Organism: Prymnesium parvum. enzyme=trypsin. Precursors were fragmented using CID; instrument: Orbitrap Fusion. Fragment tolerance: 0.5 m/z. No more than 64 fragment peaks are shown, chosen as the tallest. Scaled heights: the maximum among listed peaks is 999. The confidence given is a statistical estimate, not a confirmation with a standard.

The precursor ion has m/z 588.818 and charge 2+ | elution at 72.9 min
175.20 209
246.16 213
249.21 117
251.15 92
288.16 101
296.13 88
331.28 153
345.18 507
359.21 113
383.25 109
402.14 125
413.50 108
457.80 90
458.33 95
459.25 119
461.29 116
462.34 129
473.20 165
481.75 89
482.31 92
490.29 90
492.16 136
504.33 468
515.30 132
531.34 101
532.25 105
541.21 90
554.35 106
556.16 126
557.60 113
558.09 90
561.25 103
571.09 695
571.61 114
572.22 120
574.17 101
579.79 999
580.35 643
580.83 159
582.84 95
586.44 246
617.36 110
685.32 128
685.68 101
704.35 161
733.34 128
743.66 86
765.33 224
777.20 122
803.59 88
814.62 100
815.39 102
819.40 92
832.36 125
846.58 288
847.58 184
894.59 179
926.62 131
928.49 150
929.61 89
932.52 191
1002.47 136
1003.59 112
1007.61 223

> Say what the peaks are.
175.20: y1, 288.16: y2, 345.18: y3, 473.20: y4, 586.44: y5, 685.32: y6, 928.49: y8, 515.30: y9^2+, 249.21: b2, 492.16: b4, 704.35: b6, 832.36: b7, 1002.47: b9, 574.17: b5-NH3, 815.39: b7-NH3, 579.79: parent-H2O^2+, 929.61: y8 isotope

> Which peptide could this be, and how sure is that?
FTNEVLQGIR
Reliability: secure

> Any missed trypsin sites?
None present.